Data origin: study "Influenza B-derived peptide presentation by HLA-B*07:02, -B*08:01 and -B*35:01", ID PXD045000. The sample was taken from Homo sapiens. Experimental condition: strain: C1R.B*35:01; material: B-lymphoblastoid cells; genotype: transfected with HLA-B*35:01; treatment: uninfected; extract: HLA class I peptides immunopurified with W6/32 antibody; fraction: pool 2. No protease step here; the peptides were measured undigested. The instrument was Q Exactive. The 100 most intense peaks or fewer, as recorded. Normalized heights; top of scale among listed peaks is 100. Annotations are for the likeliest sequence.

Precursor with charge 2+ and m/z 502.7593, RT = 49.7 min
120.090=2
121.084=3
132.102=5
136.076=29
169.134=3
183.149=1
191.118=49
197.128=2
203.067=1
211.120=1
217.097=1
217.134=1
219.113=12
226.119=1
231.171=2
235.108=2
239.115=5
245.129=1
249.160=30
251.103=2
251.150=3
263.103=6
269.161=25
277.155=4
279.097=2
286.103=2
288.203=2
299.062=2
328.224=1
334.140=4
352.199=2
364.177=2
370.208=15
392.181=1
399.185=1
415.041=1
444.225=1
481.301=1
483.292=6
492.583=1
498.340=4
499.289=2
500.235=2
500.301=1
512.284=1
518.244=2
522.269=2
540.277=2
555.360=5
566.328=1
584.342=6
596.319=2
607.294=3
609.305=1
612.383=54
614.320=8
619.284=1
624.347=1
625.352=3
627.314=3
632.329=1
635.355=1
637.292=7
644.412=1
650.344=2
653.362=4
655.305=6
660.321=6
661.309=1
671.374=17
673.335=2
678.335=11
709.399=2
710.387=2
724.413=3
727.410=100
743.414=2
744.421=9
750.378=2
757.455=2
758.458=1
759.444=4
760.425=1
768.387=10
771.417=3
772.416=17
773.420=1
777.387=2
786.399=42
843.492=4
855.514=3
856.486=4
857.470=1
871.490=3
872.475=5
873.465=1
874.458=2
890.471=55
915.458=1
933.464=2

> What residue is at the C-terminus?
It is leucine or isoleucine (L/I).

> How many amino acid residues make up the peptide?
A total of 9 residues.

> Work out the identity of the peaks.
y1 +L: 132.102
y2 +H: 269.161
y3 +T: 370.208
y4 +L: 483.292
y5 +T: 584.342
y6 +S: 671.374
y7 +D: 786.399
y8 +F: 933.464
b2 +AF: 219.113
b3 +D: 334.140
y2-H2O: 251.150
y3-H2O: 352.199
y5-H2O: 566.328
y6-H2O: 653.362
y7-H2O: 768.387
y8-H2O: 915.458
a2: 191.118

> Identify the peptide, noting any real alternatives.
AFDSTLTHL
Match probability: 0.99

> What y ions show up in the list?
y1, y2, y3, y4, y5, y6, y7 and y8.

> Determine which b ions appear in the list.
b2 and b3.

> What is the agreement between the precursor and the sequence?
The error is +6.6 ppm relative to the theoretical m/z of 502.7560.

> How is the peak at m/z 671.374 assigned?
What appears at m/z 671.374 is y6, namely the last 6 residues (STLTHL), charge 1+.